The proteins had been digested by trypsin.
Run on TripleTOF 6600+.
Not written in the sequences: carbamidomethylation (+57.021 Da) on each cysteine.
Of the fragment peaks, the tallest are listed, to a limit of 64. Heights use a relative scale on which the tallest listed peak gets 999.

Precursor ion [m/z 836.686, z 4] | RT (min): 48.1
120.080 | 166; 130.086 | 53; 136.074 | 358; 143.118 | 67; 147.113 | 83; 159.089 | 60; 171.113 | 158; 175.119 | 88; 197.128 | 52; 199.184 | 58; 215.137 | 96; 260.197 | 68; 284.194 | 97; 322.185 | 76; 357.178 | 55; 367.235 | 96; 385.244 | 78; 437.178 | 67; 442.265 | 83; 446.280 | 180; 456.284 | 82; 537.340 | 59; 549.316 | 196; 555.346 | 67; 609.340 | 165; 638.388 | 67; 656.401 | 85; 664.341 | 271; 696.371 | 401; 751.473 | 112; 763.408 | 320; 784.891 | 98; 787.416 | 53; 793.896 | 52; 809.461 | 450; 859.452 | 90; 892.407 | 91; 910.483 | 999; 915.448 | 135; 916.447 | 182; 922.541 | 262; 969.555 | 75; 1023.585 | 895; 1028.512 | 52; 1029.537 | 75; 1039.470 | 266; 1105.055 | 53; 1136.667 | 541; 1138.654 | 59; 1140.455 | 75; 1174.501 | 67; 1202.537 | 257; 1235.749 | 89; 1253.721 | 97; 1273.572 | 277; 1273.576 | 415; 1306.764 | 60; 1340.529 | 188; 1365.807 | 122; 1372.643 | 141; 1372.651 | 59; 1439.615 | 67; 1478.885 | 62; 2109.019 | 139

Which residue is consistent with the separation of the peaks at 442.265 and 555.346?
The two peaks differ by 113.081; this matches leucine or isoleucine (L/I), residue mass 113.084.

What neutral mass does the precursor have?
Neutral mass = 4 × (m/z − 1.00728) = 3342.715 Da.

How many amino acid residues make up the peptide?
A total of 29 residues.

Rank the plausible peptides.
VALTGLTIAEYFRDEEGQDVLLFVDNIFR
Estimated confidence: 0.99

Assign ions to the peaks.
120.080 [imm(F)], 136.074 [imm(Y)], 143.118 [a2], 171.113 [b2], 175.119 [y1], 284.194 [b3], 322.185 [y2], 367.235 [b4-H2O], 385.244 [b4], 442.265 [b5], 537.340 [b6-H2O], 549.316 [y4], 555.346 [b6], 638.388 [b7-H2O], 656.401 [b7], 664.341 [y5], 751.473 [b8-H2O], 763.408 [y6], 910.483 [y7], 969.555 [b10], 2109.019 [b19]

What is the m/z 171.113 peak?
Peak m/z 171.113 -> b2: the first 2 residues (VA), charge 1+.

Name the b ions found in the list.
b2, b3, b4, b5, b6, b7, b10 and b19.

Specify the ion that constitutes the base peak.
The annotation at m/z 910.483 is y7, which stands for the last 7 residues (FVDNIFR), charge 1+.

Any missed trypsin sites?
Yes, 1; the enzyme did not cut after R13.